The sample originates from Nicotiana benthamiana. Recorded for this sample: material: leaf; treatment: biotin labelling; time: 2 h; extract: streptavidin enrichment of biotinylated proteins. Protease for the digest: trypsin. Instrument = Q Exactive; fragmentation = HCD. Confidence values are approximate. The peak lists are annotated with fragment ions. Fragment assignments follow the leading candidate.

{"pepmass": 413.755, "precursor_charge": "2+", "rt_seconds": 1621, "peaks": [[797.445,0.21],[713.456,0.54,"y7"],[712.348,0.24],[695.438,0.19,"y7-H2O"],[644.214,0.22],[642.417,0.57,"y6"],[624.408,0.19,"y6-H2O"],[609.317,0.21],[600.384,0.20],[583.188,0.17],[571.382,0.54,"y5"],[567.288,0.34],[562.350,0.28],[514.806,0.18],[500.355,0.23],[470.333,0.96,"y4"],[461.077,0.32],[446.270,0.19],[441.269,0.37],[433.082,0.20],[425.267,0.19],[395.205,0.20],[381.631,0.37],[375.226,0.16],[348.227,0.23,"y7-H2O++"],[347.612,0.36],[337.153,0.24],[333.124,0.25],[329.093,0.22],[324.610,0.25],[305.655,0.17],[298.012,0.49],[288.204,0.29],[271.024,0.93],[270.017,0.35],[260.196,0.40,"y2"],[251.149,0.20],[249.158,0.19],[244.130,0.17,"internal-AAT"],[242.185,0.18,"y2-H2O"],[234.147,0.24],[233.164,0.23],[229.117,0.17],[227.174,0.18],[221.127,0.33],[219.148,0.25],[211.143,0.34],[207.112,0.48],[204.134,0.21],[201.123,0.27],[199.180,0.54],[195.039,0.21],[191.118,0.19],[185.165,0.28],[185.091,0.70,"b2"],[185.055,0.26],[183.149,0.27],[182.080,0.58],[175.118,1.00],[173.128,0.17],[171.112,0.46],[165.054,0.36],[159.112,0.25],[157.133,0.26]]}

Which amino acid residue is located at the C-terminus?
K = lysine.

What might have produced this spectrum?
1) (ac)-AAATPLLK, 99%

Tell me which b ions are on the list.
b2.

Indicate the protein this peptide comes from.
UDP-arabinopyranose mutase (LOC104222726, A0A1U7W110, Nicotiana sylvestris), residues 2 to 9 (other genes whose proteins hold it: 2).

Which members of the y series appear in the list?
y2, y4, y5, y6 and y7.